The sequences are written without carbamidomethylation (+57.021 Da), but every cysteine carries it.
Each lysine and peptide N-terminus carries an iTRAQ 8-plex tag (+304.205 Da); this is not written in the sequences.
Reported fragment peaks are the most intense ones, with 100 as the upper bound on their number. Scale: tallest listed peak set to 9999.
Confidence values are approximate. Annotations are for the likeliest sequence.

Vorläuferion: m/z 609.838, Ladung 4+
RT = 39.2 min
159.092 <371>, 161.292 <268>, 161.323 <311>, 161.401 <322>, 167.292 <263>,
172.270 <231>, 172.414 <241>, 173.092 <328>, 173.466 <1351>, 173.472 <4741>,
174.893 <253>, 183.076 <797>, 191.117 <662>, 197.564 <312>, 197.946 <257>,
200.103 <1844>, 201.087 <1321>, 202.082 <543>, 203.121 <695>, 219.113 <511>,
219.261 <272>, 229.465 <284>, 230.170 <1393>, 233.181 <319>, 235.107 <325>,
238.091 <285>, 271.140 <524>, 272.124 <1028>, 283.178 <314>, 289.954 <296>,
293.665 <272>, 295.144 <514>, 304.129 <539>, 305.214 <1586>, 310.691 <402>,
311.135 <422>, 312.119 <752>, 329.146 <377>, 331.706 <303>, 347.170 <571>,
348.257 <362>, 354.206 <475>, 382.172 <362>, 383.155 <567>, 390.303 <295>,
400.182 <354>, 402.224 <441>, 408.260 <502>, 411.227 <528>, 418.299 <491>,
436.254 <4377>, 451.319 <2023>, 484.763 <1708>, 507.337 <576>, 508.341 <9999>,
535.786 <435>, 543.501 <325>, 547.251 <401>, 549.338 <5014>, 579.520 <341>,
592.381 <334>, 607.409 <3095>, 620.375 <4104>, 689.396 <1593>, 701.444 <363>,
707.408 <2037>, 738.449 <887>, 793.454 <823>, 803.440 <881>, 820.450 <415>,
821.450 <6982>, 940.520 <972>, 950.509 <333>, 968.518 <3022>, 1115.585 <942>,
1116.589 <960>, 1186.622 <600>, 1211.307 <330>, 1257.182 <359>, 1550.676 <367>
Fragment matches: y1 451.32, y2 508.34, y3 607.41, y4 738.45, b1 436.25, b2 549.34, b3 620.38, b4 707.41, b5 821.45, b6 968.52, b7 1115.59, b8 1186.62, b4-H2O 689.40, b5-H2O 803.44, b6-H2O 950.51, a1 408.26, a3 592.38, a5 793.45, a6 940.52, internal-AE-CO 173.09, internal-AE-H2O 183.08, internal-FA-CO 191.12, internal-AQ 200.10, internal-AE 201.09, internal-SN 202.08, internal-FA 219.11, internal-AQA 271.14, internal-AEA 272.12, internal-FF 295.14, internal-QAE-H2O 311.14, internal-QAE 329.15, internal-FAQ 347.17, internal-AQAE 400.18, intact tag 305.21, b7 iso1 1116.59
Suggested sequence: MLASNFFAQAEALMVGK 99%
Explained intensity: 71% | Backbone bonds with an ion: 12 of 16 | From protein: Glucose-6-phosphate isomerase (PGI1, P12709) | Protein positions: 433-449 | Order not shown by the fragments: Q9-L13

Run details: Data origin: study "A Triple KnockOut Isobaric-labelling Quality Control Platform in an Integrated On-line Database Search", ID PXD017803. In terms of species, the sample is from Saccharomyces cerevisiae. Protease for the digest: trypsin. Fragmentation used: HCD.